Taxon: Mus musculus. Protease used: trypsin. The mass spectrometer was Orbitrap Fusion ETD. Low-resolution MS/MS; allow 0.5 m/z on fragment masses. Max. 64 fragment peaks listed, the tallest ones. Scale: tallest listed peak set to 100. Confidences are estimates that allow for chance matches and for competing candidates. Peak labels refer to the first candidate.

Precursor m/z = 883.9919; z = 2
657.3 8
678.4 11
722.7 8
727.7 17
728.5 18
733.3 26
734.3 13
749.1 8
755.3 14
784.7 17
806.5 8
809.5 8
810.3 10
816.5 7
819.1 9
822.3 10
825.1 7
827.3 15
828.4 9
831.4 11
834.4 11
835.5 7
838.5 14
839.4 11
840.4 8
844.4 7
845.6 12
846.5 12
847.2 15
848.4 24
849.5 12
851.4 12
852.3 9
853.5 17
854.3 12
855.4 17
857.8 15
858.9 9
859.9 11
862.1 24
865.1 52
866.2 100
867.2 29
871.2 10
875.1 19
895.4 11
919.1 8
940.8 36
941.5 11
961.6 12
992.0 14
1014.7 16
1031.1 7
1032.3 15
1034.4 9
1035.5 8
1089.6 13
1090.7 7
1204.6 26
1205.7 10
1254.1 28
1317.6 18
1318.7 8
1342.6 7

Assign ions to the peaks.
y6 (733.3); y7 +D (848.4); y8 +I (961.6); y9 +Q (1089.6); y10 +D (1204.6); y11 +I (1317.6); b6 (678.4); b7 +Q (806.5); b9 +ID (1034.4); precursor-H2O 2+ (875.1); y6 iso1 (734.3); y7 iso1 (849.5); y9 iso1 (1090.7); y10 iso1 (1205.7); y11 iso1 (1318.7)

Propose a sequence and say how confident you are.
AKLHIDQIDSTLKER
ID confidence: 99%
Competing matches: none close

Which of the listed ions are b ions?
b6, b7 and b9.

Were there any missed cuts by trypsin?
Yes: after K2 and K13 (2 in all).

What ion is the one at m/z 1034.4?
The m/z 1034.4 peak is b9, meaning the first 9 residues (AKLHIDQID), charge 1+.